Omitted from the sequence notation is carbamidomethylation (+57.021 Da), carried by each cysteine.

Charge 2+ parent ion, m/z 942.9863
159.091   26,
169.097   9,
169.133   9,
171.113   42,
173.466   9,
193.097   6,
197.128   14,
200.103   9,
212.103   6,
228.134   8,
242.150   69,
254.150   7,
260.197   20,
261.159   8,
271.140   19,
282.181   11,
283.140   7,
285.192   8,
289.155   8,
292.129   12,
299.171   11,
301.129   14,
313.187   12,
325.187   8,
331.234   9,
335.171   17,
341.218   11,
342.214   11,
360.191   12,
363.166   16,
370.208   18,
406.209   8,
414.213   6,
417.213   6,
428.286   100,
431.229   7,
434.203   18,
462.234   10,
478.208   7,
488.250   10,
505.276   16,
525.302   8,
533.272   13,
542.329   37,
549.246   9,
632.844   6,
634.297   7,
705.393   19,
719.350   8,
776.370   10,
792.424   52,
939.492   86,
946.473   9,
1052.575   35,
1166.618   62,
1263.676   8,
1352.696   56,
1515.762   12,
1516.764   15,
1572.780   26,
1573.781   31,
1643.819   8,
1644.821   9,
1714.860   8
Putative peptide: none found
Neutral mass: 1883.958 Da

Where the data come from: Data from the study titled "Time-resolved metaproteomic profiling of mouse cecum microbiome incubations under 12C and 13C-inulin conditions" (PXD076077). Proteins were cut into peptides with trypsin. Instrument and fragmentation method: Orbitrap Fusion, HCD.